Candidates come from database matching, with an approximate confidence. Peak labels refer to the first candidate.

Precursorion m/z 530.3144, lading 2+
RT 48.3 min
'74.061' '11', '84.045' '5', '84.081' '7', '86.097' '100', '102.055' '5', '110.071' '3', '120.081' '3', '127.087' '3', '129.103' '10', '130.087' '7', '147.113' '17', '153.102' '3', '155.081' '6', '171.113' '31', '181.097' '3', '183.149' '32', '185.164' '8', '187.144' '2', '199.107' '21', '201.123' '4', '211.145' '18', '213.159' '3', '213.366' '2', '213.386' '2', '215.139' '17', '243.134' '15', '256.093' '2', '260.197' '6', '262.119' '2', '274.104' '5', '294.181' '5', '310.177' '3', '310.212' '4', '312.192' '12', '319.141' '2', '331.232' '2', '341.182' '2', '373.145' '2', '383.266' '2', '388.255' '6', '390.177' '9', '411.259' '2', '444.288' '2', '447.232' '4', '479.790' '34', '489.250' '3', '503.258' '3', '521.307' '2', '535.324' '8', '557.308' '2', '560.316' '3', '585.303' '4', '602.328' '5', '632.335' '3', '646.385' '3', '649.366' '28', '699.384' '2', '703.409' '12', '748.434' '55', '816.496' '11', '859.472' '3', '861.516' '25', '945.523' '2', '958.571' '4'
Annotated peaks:
y1	147.11
y2	260.20
y3	331.23
y4	388.26
y5	535.32
y6	649.37
y7	748.43
y8	861.52
y9	958.57
y9^2	479.79
b2	199.11
b3	312.19
b4	411.26
y1-H2O	129.10
y1-NH3	130.09
y6-NH3	632.34
b2-H2O	181.10
b3-H2O	294.18
a1	74.06
a2	171.11
a4	383.27
precursor-H2O^2	521.31
internal PI-CO	183.15
internal IV-CO	185.16
internal PI	211.15
internal IV	213.16
internal NF	262.12
internal PIV	310.21
internal NFG	319.14
internal NFGA	390.18
imm(K-NH3)	84.08
imm(L/I)	86.10
imm(F)	120.08
Potential peptides: {"TPIVNFGAIK": "99%"}
Precursor error: +1.7 ppm | Bond coverage: 9 of 9 | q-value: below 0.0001

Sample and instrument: The sample comes from Maribacter sp. MAR_2009_72. Sample conditions: strain: MAR_2009_72 (DSM 29384); material: cells; medium: HaHa_100V with 0.3 g/L casamino acids; treatment: galactose; dose: 2 g/L; time: harvest at OD600 0.25. Proteolysis was carried out with trypsin. Peptides were fragmented with HCD and the spectra were recorded on Q Exactive HF.